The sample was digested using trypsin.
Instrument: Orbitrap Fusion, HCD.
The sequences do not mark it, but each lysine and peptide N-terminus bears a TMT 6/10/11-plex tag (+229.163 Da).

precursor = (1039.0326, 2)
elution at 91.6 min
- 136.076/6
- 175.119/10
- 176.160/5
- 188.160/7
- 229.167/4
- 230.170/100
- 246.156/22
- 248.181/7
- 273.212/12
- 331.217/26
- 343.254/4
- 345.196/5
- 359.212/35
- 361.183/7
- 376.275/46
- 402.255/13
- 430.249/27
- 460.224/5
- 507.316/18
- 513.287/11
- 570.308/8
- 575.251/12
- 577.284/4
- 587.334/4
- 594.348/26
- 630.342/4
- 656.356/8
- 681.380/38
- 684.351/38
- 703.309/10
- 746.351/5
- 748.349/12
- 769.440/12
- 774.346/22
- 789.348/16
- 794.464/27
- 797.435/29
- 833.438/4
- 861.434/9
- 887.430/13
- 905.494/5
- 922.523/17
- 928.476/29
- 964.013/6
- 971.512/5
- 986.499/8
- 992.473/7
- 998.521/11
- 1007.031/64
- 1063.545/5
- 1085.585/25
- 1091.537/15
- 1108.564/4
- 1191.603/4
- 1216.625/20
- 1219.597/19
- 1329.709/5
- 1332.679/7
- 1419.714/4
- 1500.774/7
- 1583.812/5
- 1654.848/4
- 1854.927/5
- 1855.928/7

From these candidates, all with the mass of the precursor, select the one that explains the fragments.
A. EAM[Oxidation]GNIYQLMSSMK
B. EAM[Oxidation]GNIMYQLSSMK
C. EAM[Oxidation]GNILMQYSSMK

B, i.e. EAM[Oxidation]GNIMYQLSSMK.

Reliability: near certain
What each peak is:
ion	m/z
Y immonium	136.076
intact tag	230.170
a1	331.217
b1	359.212
y1	376.275
a2	402.255
b2	430.249
y2	507.316
b3-CH4SO	513.287
b4-CH4SO	570.308
b3	577.284
y3	594.348
y9-H2O(2+)	656.356
y4	681.380
b5-CH4SO	684.351
b5	748.349
y5	794.464
b6-CH4SO	797.435
a6	833.438
b6	861.434
y6-NH3	905.494
y6	922.523
b7-CH4SO	928.476
b7	992.473
parent-CH4SO(2+)	1007.031
y7	1085.585
b8-CH4SO	1091.537
y8	1216.625
b9-CH4SO	1219.597
y9	1329.709
b10-CH4SO	1332.679
b11-CH4SO	1419.714
y11	1500.774
y12-CH4SO	1583.812
y13-CH4SO	1654.848